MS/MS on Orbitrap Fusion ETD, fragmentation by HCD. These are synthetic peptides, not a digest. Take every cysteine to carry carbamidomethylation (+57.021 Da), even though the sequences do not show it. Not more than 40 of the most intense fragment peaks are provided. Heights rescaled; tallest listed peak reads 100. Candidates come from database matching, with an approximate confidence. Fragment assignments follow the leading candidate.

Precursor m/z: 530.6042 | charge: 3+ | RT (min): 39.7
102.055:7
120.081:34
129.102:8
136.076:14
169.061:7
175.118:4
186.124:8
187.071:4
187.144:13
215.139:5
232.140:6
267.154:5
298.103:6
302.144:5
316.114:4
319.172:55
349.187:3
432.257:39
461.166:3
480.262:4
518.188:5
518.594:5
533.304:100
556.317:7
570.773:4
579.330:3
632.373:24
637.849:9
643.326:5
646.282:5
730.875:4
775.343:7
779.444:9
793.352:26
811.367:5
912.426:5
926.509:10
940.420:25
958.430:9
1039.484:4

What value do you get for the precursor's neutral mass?
Take the m/z, subtract 1.00728, multiply what remains by 3, and you get 1588.791 Da.

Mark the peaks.
| m/z | ion |
|---|---|
| 175.118 | y(1) |
| 232.140 | y(2) |
| 319.172 | y(3) |
| 432.257 | y(4) |
| 533.304 | y(5) |
| 267.154 | y(5)++ |
| 632.373 | y(6) |
| 779.444 | y(7) |
| 926.509 | y(8) |
| 556.317 | y(10)++ |
| 637.849 | y(11)++ |
| 730.875 | y(13)++ |
| 187.071 | b(2) |
| 316.114 | b(3) |
| 811.367 | b(7) |
| 958.430 | b(8) |
| 302.144 | y(3)-NH3 |
| 169.061 | b(2)-H2O |
| 298.103 | b(3)-H2O |
| 461.166 | b(4)-H2O |
| 518.188 | b(5)-H2O |
| 646.282 | b(6)-H2O |
| 793.352 | b(7)-H2O |
| 940.420 | b(8)-H2O |
| 1039.484 | b(9)-H2O |
| 570.773 | b(10)-H2O++ |
| 102.055 | a(1) |
| 186.124 | internal-GK |
| 187.144 | internal-TI-CO |
| 215.139 | internal-TI |
| 349.187 | internal-YGK |
| 480.262 | internal-GKFF |
| 120.081 | imm F |
| 136.076 | imm Y |

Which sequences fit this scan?
EGEYGKFFVTISGR (99%)

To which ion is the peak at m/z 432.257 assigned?
The identity of the m/z 432.257 peak is y(4): the last 4 residues (ISGR), charge 1+.